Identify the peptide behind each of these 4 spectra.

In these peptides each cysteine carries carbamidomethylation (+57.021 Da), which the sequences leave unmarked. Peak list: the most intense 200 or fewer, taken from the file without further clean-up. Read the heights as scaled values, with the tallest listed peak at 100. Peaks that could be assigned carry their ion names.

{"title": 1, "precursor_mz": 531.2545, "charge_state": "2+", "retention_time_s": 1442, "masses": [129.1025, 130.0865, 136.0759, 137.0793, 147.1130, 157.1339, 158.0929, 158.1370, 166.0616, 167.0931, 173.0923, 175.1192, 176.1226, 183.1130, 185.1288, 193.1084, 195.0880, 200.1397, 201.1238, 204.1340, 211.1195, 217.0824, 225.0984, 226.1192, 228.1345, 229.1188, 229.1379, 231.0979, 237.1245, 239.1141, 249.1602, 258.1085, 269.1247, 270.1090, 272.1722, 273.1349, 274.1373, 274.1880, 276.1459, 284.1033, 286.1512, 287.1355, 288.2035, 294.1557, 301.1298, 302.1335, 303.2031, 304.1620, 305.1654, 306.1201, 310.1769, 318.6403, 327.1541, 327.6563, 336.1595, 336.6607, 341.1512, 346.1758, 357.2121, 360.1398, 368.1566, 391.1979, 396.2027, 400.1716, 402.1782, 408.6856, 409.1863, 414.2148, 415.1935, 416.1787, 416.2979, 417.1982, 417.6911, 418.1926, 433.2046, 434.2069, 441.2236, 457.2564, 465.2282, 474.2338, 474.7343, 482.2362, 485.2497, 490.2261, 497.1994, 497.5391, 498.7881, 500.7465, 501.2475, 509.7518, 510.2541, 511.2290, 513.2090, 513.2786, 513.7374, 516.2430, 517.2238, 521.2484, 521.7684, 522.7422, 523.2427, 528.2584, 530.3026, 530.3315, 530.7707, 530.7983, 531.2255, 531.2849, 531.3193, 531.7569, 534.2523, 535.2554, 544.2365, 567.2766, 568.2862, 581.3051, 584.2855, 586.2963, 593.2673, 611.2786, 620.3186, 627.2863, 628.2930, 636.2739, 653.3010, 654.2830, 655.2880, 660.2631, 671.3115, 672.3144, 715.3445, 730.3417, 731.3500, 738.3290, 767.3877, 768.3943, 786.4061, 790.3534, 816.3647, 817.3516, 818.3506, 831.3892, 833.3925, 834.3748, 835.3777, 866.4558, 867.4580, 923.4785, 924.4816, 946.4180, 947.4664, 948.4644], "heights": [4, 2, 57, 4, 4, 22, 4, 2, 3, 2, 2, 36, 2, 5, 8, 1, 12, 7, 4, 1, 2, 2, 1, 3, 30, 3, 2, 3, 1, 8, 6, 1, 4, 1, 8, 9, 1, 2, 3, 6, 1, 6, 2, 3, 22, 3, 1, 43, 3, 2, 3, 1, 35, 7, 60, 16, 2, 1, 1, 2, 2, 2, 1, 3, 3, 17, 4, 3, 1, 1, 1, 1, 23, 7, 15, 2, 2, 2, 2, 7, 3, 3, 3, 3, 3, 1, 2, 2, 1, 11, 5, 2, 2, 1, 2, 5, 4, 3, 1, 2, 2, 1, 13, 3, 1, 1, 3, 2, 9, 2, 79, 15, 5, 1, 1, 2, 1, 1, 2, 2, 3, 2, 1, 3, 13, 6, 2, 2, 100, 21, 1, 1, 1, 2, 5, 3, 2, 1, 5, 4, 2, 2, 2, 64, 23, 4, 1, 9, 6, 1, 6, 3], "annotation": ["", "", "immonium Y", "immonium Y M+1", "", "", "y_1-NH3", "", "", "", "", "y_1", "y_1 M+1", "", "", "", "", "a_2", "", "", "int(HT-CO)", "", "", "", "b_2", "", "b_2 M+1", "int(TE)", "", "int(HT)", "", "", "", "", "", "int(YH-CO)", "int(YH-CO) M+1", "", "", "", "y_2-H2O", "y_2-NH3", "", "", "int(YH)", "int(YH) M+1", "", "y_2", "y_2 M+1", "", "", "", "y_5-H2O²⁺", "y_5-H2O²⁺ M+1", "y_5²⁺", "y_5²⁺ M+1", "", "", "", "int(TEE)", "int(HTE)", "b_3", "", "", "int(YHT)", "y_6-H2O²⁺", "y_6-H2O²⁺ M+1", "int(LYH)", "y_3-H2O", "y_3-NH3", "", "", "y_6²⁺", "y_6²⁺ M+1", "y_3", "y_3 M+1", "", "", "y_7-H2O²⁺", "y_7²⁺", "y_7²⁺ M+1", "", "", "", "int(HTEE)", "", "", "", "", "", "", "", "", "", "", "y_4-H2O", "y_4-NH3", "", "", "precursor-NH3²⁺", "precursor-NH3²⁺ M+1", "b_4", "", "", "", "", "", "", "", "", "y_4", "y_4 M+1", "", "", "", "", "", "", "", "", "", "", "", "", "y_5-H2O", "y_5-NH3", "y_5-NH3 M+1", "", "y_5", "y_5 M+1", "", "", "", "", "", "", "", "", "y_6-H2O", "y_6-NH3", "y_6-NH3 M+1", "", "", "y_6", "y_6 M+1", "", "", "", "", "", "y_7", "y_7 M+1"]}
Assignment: (+43.01)-ALYHTEER
How sure: 0.99
Modified residues: carbamylation on the N-terminus | Calculated mass: 1060.4938 Da | Precursor mass error: +0.6 ppm | Matched intensity: 74% | Taxon: Homo sapiens

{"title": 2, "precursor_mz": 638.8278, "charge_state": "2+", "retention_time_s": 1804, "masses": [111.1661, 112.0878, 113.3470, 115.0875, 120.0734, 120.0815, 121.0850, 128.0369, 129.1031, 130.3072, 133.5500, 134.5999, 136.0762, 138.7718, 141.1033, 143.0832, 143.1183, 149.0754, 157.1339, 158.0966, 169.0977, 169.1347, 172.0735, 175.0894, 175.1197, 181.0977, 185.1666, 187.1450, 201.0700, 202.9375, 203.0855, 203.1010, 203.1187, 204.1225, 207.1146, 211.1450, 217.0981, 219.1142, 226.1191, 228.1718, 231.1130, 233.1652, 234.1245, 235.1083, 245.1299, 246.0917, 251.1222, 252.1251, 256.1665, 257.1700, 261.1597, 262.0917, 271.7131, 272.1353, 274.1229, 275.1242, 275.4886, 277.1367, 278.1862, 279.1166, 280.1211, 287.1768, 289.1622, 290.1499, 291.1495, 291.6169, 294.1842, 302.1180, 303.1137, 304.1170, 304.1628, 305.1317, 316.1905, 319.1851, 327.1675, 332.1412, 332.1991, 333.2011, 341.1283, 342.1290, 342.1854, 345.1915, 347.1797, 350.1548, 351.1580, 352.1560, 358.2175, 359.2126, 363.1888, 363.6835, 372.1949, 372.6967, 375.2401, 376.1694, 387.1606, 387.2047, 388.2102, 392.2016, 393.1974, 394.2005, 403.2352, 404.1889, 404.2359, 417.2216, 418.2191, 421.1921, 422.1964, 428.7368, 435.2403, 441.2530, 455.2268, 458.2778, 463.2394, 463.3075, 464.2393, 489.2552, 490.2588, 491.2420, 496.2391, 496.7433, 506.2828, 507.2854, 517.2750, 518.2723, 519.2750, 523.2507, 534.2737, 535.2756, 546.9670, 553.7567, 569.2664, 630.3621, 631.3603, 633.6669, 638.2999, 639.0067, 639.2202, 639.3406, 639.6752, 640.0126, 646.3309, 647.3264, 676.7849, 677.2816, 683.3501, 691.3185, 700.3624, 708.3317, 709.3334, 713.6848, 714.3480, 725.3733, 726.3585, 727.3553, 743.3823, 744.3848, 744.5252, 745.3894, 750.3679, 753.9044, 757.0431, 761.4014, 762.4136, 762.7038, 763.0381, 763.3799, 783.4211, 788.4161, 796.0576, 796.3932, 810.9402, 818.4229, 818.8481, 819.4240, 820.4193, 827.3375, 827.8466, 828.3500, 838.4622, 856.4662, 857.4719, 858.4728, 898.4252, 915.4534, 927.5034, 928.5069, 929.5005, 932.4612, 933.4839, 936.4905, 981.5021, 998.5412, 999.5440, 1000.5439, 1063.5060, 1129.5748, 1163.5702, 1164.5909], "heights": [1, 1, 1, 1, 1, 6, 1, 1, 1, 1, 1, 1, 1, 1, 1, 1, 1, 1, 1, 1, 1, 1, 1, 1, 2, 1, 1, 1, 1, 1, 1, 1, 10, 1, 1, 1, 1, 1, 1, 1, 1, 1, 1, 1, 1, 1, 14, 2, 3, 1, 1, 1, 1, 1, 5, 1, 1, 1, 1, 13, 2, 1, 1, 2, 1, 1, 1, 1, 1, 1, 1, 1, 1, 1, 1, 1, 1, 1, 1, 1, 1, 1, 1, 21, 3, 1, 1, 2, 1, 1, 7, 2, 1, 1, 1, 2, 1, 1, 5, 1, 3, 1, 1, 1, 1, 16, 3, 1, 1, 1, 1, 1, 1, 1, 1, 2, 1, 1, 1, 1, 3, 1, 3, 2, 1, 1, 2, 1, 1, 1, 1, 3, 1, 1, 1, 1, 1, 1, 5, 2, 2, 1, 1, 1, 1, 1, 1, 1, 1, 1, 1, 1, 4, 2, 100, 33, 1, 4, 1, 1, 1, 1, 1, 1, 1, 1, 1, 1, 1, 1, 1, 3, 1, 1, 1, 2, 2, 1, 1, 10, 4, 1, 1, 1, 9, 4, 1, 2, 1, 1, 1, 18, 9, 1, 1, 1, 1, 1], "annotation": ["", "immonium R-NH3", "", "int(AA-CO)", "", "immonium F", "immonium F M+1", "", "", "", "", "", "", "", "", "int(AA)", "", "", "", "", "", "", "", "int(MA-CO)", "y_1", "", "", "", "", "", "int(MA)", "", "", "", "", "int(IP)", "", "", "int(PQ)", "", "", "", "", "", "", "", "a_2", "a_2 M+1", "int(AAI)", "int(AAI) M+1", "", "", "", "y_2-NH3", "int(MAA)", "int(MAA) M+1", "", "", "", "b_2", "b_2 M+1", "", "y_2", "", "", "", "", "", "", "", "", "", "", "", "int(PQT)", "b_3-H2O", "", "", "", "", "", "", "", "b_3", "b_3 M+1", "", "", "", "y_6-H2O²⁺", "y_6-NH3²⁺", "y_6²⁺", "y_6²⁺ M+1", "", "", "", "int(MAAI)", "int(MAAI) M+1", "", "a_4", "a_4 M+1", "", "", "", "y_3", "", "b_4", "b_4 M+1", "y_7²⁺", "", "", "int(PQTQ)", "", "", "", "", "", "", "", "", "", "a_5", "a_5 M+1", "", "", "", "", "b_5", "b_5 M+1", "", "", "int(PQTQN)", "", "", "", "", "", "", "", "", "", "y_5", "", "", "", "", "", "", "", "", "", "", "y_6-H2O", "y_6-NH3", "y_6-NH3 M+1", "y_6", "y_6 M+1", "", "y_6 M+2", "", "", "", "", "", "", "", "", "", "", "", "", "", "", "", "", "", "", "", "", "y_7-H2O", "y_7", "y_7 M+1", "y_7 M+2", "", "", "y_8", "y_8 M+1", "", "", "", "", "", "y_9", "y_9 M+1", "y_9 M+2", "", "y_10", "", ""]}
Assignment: FMAAIPQTQNR
How sure: 0.99
Modified residues: none | Calculated mass: 1275.6394 Da | Precursor mass error: +1.3 ppm | Matched intensity: 76% | Taxon: Homo sapiens

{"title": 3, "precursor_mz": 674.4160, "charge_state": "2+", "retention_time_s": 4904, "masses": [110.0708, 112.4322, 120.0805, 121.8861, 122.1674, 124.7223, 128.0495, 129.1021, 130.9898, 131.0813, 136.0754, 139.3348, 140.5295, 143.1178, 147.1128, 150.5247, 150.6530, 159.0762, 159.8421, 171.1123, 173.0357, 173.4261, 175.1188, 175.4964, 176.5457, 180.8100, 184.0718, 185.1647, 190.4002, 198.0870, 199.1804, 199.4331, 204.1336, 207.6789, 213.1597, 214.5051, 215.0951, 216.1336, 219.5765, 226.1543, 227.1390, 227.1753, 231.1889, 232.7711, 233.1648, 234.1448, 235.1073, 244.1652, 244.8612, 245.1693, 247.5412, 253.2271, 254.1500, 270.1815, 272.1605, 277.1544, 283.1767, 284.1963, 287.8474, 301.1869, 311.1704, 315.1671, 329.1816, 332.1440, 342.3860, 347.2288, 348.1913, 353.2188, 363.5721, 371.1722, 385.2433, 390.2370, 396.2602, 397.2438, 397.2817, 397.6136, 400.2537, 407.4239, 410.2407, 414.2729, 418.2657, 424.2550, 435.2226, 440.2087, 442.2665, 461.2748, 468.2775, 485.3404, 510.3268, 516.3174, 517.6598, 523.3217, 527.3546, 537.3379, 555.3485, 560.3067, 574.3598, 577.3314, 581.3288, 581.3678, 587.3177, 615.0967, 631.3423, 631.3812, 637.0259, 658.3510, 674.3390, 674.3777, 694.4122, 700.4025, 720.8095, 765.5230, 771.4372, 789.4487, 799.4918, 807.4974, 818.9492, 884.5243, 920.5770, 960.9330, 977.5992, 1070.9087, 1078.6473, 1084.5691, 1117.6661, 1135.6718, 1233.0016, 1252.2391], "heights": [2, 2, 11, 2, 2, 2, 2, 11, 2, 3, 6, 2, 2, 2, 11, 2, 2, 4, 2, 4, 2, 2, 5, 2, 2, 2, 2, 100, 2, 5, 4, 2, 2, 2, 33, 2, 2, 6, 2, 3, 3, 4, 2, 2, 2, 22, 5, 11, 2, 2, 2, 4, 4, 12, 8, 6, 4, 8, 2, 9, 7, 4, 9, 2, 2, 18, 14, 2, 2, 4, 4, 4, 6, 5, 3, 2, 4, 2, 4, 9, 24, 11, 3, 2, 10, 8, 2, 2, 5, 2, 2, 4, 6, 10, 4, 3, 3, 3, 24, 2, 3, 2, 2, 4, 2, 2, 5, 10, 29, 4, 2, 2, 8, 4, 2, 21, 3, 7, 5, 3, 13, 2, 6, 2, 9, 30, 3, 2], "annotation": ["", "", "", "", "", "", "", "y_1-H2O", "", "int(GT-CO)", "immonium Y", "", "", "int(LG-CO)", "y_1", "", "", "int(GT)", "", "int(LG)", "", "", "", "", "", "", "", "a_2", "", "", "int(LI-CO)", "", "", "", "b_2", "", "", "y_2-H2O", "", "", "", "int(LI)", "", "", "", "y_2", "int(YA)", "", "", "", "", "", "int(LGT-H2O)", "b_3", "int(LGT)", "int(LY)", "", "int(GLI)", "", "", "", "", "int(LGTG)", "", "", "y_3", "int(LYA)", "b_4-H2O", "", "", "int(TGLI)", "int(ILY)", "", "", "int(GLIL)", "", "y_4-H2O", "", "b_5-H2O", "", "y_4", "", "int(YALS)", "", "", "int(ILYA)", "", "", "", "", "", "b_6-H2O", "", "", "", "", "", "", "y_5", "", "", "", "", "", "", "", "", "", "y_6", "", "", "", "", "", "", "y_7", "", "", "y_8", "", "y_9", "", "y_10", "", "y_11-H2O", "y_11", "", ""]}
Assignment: VLGTGLILYALSK
How sure: 0.99
Modified residues: none | Calculated mass: 1346.8173 Da | Precursor mass error: +0.1 ppm | Matched intensity: 62% | Taxon: Homo sapiens

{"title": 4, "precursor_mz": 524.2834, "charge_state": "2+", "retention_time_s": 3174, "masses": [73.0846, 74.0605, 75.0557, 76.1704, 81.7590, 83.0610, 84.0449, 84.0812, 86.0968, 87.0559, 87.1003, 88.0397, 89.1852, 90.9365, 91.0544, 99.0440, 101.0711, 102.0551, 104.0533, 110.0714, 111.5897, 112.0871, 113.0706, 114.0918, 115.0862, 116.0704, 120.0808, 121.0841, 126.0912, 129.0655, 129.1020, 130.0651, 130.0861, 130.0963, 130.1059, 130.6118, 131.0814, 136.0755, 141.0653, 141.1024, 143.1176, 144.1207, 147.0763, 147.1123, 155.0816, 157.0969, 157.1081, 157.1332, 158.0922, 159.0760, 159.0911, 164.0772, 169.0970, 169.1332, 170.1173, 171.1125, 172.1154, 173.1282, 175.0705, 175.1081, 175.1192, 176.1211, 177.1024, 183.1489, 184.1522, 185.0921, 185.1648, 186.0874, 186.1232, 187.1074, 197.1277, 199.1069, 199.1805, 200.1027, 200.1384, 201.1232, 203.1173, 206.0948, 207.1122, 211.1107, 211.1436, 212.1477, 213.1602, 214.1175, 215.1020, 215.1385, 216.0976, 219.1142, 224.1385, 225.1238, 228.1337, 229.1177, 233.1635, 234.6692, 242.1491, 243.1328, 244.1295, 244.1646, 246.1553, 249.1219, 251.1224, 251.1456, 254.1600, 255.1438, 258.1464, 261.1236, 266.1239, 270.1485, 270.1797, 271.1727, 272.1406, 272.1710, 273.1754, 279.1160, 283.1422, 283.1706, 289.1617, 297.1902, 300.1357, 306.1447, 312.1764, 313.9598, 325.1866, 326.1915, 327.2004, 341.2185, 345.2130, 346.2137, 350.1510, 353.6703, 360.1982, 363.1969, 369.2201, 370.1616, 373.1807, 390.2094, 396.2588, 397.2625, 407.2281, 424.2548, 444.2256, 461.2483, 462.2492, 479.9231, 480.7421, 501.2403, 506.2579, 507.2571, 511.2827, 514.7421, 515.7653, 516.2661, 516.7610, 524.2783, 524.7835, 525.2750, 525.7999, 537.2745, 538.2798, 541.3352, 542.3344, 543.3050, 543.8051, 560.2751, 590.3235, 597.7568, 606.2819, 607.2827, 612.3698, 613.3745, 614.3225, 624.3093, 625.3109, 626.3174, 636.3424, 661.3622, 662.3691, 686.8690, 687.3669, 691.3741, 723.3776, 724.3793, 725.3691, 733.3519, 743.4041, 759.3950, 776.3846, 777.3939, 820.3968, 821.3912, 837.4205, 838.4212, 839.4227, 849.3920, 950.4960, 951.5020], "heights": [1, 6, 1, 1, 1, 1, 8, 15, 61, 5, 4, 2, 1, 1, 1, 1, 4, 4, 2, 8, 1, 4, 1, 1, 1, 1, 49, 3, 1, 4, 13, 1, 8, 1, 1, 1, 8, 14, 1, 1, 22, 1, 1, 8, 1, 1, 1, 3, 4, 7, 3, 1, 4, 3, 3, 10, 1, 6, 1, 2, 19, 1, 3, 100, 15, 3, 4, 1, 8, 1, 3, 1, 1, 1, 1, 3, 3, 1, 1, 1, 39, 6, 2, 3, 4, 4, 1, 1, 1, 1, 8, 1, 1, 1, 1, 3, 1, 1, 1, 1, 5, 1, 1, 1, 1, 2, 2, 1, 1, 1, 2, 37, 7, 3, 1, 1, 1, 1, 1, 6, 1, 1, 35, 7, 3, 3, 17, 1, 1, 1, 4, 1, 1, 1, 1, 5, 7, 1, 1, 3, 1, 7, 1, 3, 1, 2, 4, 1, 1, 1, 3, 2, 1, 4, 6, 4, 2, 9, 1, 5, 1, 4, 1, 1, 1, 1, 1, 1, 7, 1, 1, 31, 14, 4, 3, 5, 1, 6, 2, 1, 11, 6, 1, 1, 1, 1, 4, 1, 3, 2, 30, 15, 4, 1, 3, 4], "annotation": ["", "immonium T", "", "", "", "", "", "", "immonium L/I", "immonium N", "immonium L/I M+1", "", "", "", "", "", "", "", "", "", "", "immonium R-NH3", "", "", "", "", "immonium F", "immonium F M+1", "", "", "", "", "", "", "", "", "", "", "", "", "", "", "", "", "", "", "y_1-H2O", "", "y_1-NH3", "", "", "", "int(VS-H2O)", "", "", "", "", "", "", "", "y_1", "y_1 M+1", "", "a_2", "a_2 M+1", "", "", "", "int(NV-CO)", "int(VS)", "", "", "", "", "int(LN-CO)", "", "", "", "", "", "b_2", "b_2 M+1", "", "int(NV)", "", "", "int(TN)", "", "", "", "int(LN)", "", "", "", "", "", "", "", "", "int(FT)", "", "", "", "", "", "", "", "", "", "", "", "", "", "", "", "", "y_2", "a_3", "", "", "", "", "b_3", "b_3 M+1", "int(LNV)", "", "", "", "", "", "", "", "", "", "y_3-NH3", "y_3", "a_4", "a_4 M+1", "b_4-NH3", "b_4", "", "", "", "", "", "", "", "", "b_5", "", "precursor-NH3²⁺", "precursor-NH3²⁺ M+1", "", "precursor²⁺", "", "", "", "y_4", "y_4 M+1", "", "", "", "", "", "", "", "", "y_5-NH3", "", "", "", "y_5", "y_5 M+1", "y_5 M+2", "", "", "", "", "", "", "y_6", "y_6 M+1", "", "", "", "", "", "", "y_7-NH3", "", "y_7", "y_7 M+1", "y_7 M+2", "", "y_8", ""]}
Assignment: PLNVSFTNR
How sure: 0.99
Modified residues: none | Calculated mass: 1046.5509 Da | Precursor mass error: +1.3 ppm | Matched intensity: 56% | Taxon: Homo sapiens

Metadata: Origin (species): Homo sapiens. The technique used to fragment the peptides was HCD.